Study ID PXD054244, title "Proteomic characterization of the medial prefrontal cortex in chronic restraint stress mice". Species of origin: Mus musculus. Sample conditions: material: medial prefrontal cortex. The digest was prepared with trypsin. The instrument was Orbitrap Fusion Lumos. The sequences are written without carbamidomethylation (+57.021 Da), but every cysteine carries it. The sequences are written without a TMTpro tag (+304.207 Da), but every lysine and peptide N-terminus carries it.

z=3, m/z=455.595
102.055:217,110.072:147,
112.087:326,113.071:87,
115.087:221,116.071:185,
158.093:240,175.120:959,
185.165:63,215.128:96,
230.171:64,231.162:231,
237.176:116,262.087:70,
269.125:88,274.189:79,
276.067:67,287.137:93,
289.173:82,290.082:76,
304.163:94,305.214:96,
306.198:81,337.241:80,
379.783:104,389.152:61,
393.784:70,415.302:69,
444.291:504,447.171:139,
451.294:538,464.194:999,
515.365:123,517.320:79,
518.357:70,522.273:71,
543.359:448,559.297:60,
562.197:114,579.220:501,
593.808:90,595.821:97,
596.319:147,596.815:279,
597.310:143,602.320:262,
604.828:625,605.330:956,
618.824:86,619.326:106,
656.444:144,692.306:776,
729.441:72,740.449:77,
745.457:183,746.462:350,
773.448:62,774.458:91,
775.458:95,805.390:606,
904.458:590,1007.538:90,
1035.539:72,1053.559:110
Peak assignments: 175.120 is y1 +R | 304.163 is y2 +E | 464.194 is y3 +C | 579.220 is y4 +D | 692.306 is y5 +L | 805.390 is y6 +I | 904.458 is y7 +V | 231.162 is b1(2+) +R | 337.241 is b3(2+) +VI | 393.784 is b4(2+) +L | 451.294 is b5(2+) +D | 158.093 is y1-NH3 | 287.137 is y2-NH3 | 447.171 is y3-NH3 | 562.197 is y4-NH3 | 543.359 is b2-NH3 | 656.444 is b3-NH3 | 262.087 is internal CE-CO | 276.067 is internal DC | 290.082 is internal CE | 389.152 is internal LDC | 102.055 is immonium E | 112.087 is immonium R-NH3 | 305.214 is cleaved tag
Leading candidate: RVILDCER - 0.99
PTMs: only the fixed ones
Molecular formula: C51[13C]7H102N16[15N]2O17S
Theoretical neutral mass: 1363.7567 Da
Bonds covered: 7 of 7
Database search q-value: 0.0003
From protein: Glutamate receptor 2 (Gria2, P23819)
Residues: 206-213
Species: Mus musculus
Measured neutral mass: 1363.763 Da
Stretches of unproven order: none